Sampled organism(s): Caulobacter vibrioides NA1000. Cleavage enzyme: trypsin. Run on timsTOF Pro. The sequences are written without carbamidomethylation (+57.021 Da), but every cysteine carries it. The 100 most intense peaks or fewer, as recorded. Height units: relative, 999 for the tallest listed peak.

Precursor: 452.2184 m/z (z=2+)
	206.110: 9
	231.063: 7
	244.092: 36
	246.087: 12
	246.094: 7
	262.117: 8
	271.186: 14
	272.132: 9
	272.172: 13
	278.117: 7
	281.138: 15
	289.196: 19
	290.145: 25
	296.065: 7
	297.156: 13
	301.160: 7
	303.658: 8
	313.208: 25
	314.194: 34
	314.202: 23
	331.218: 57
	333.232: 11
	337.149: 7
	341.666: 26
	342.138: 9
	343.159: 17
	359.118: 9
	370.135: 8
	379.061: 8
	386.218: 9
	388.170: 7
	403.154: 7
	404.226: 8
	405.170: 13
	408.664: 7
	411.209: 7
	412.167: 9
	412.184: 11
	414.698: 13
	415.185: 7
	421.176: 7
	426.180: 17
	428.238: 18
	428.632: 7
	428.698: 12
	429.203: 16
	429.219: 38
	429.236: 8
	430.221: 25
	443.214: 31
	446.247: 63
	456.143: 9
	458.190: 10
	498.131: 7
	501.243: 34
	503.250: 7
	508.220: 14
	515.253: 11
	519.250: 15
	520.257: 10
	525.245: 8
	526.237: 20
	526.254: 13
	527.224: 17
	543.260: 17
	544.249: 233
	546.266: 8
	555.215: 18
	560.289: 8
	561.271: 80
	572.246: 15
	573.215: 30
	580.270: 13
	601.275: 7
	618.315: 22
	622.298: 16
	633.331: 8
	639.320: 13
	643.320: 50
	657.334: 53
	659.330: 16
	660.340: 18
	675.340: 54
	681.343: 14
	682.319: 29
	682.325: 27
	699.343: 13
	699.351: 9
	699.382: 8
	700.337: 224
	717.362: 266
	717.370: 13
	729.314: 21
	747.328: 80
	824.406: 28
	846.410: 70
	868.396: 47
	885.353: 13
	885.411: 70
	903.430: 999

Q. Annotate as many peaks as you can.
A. y2 (331.218), y3 (446.247), y4 (561.271), y4++ (281.138), y5 (660.340), y6 (717.362), y7 (846.410), b3 (244.092), b4 (343.159), b5 (458.190), b6 (573.215), b7 (729.314), y2-H2O (313.208), y2-NH3 (314.194), y3-H2O (428.238), y3-NH3 (429.219), y4-H2O (543.260), y4-NH3 (544.249), y4-H2O++ (272.132), y5-NH3 (643.320), y6-H2O (699.343), y6-NH3 (700.337), y7-H2O++ (414.698), y7-NH3++ (415.185), p-H2O++ (443.214), p (903.430)

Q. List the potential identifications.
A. GEGVDDRR 99%

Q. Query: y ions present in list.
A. y2, y3, y4, y5, y6 and y7.

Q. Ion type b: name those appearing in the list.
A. b3, b4, b5, b6 and b7.

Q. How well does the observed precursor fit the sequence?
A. Taking 452.2176 as the calculated m/z, the error equals +1.8 ppm.